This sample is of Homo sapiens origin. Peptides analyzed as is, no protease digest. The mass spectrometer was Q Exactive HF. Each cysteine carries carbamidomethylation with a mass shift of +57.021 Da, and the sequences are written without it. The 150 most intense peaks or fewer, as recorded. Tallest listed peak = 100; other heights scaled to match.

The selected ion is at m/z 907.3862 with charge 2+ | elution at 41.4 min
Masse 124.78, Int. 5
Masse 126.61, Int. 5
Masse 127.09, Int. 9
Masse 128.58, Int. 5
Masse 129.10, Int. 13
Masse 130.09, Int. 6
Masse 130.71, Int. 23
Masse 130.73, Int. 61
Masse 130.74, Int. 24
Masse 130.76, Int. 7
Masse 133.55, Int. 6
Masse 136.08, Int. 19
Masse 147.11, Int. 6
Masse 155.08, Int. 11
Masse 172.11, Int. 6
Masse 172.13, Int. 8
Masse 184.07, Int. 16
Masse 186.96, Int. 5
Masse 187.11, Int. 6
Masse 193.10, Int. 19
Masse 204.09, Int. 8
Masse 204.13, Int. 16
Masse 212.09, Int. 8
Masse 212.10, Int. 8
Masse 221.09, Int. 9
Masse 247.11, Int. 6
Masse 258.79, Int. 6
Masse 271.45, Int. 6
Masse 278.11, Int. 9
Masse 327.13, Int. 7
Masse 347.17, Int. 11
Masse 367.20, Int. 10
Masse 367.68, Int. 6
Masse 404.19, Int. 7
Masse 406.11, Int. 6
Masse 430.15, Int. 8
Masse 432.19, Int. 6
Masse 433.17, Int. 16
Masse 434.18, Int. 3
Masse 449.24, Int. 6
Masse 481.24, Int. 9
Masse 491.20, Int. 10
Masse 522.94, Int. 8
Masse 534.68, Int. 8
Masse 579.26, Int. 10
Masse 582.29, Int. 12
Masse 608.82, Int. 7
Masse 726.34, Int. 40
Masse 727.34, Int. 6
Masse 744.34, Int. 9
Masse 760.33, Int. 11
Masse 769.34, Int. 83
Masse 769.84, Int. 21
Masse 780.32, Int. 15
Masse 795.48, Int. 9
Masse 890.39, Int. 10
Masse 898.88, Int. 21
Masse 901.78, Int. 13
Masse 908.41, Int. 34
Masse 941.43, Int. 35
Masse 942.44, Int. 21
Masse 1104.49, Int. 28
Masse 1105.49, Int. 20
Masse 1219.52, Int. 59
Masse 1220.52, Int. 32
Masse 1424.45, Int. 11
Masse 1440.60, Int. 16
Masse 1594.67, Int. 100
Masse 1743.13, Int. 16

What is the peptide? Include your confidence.
GYGPGYDYSQGSTNYGK [very strong, 99%]

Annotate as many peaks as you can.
{"129.10": "y1-H2O", "130.09": "y1-NH3", "136.08": "imm. Y", "147.11": "y1", "187.11": "y2-NH3", "193.10": "a2", "204.13": "y2", "212.10": "GPG internal", "221.09": "b2", "278.11": "b3", "367.20": "y3", "404.19": "a5", "432.19": "b5", "433.17": "PGYD internal", "434.18": "PGYD internal+i", "481.24": "y4", "582.29": "y5", "726.34": "y7", "727.34": "y7+i", "898.88": "prec-NH3^2", "941.43": "y9", "942.44": "y9+i", "1104.49": "y10", "1105.49": "y10+i", "1219.52": "y11", "1220.52": "y11+i"}

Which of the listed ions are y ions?
y1, y2, y3, y4, y5, y7, y9, y10 and y11.

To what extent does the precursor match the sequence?
The m/z calculates to 907.3868, so the error is -0.7 ppm.

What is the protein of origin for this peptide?
Heterogeneous nuclear ribonucleoprotein A/B (HNRNPAB, Q99729), residues 302 to 318.

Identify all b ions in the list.
b2, b3 and b5.